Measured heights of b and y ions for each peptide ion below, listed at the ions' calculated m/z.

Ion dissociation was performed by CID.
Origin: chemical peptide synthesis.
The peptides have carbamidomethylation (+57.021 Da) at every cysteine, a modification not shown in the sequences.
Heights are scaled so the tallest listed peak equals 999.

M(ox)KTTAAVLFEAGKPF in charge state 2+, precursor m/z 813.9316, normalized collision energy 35
263.14 <181> <y2>
276.14 <64> <b2>
360.19 <42> <b7++>
377.19 <32> <b3>
391.23 <85> <y3>
448.26 <42> <y4>
478.23 <42> <b4>
490.27 <21> <b9++>
504.28 <32> <y9++>
519.29 <74> <y5>
549.27 <53> <b5>
554.79 <42> <b10++>
575.32 <21> <y11++>
590.31 <53> <b11++>
618.82 <32> <b12++>
620.31 <159> <b6>
625.84 <96> <y12++>
648.34 <308> <y6>
676.37 <21> <y13++>
682.87 <234> <b13++>
719.38 <223> <b7>
731.39 <999> <b14++>
740.41 <223> <y14++>
795.40 <808> <y7>
832.46 <128> <b8>
908.49 <213> <y8>
979.53 <64> <b9>
1007.56 <128> <y9>
1078.59 <128> <y10>
1108.57 <106> <b10>
1149.63 <53> <y11>
1179.61 <181> <b11>
1236.63 <181> <b12>
1250.68 <128> <y12>
1351.73 <117> <y13>
1364.72 <372> <b13>

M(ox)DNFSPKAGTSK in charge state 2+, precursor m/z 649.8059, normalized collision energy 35
234.14 <110> <y2>
263.07 <999> <b2>
335.19 <70> <y3>
344.70 <20> <y7++>
377.11 <30> <b3>
388.22 <30> <y8++>
392.21 <839> <y4>
454.20 <20> <b8++>
461.75 <60> <y9++>
463.25 <849> <y5>
518.77 <490> <y10++>
524.18 <30> <b4>
533.24 <40> <b10++>
576.29 <110> <y11++>
591.35 <50> <y6>
611.21 <50> <b5>
688.40 <20> <y7>
836.36 <330> <b7>
907.40 <360> <b8>
922.50 <20> <y9>
964.42 <80> <b9>
1036.54 <939> <y10>
1065.47 <120> <b10>
1151.57 <130> <y11>
1152.50 <130> <b11>

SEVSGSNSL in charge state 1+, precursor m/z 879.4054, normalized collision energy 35
316.15 <50> <b3>
333.18 <30> <y3>
403.18 <70> <b4>
420.21 <40> <y4>
460.20 <160> <b5>
477.23 <180> <y5>
547.24 <539> <b6>
564.26 <919> <y6>
661.28 <350> <b7>
663.33 <699> <y7>
748.31 <999> <b8>

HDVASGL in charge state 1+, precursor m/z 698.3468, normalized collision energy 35
253.09 <589> <b2>
276.16 <100> <y3>
347.19 <70> <y4>
352.16 <749> <b3>
423.20 <999> <b4>
446.26 <200> <y5>
510.23 <809> <b5>
561.29 <100> <y6>
567.25 <629> <b6>

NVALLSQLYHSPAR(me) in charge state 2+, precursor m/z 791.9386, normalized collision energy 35
260.17 <20> <y2>
285.16 <230> <b3>
357.22 <190> <y3>
398.24 <150> <b4>
429.24 <20> <y7++>
444.26 <559> <y4>
493.26 <20> <y8++>
511.32 <110> <b5>
536.78 <100> <y9++>
570.31 <20> <b10++>
581.32 <599> <y5>
593.32 <150> <y10++>
598.36 <80> <b6>
613.83 <30> <b11++>
649.86 <230> <y11++>
662.36 <30> <b12++>
685.38 <579> <y12++>
697.88 <30> <b13++>
726.41 <150> <b7>
734.92 <100> <y13++>
744.38 <699> <y6>
839.50 <190> <b8>
857.46 <420> <y7>
985.52 <400> <y8>
1002.56 <130> <b9>
1072.55 <999> <y9>
1139.62 <450> <b10>
1185.64 <509> <y10>
1226.65 <260> <b11>
1298.72 <140> <y11>
1323.71 <10> <b12>
1369.76 <100> <y12>
1394.74 <140> <b13>

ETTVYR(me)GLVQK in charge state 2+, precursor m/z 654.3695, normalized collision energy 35
231.10 <60> <b2>
272.68 <60> <y5++>
275.17 <180> <y2>
332.15 <310> <b3>
357.73 <120> <y6++>
374.24 <310> <y3>
382.70 <30> <b6++>
411.21 <30> <b7++>
431.21 <80> <b4>
439.27 <70> <y7++>
467.75 <40> <b8++>
487.32 <90> <y4>
488.80 <150> <y8++>
517.29 <80> <b9++>
539.32 <849> <y9++>
544.35 <370> <y5>
581.32 <160> <b10++>
589.85 <919> <y10++>
594.28 <40> <b5>
714.46 <130> <y6>
764.39 <150> <b6>
821.42 <110> <b7>
877.53 <380> <y7>
934.50 <300> <b8>
976.59 <70> <y8>
1033.57 <999> <b9>
1077.64 <120> <y9>
1161.63 <649> <b10>
1178.69 <30> <y10>

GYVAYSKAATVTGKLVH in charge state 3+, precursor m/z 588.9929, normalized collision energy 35
221.09 <100> <b2>
255.15 <20> <y2>
320.16 <110> <b3>
327.70 <70> <y6++>
368.23 <30> <y3>
377.23 <30> <y7++>
391.20 <60> <b4>
420.72 <20> <b8++>
427.76 <30> <y8++>
456.23 <20> <b9++>
463.28 <20> <y9++>
496.32 <50> <y4>
498.80 <40> <y10++>
506.76 <40> <b10++>
553.35 <170> <y5>
554.26 <120> <b5>
556.29 <50> <b11++>
562.84 <70> <y11++>
606.36 <100> <y12++>
606.82 <90> <b12++>
635.33 <30> <b13++>
641.29 <20> <b6>
654.39 <250> <y6>
687.89 <529> <y13++>
699.37 <40> <b14++>
723.41 <999> <y14++>
753.46 <70> <y7>
755.92 <60> <b15++>
769.39 <80> <b7>
772.94 <549> <y15++>
805.45 <120> <b16++>
840.43 <20> <b8>
854.51 <40> <y8>
911.46 <40> <b9>
925.55 <80> <y9>
996.58 <30> <y10>
1012.51 <60> <b10>
1111.58 <30> <b11>

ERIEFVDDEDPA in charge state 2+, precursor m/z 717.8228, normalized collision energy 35
286.15 <10> <b2>
302.13 <80> <y3>
399.24 <20> <b3>
431.18 <20> <y4>
528.28 <120> <b4>
546.20 <50> <y5>
567.26 <10> <b9++>
624.77 <70> <b10++>
653.30 <20> <y11++>
661.23 <250> <y6>
673.30 <140> <b11++>
675.35 <110> <b5>
760.30 <70> <y7>
774.41 <420> <b6>
889.44 <120> <b7>
907.37 <100> <y8>
1004.47 <90> <b8>
1036.41 <20> <y9>
1133.51 <180> <b9>
1149.49 <20> <y10>
1248.54 <999> <b10>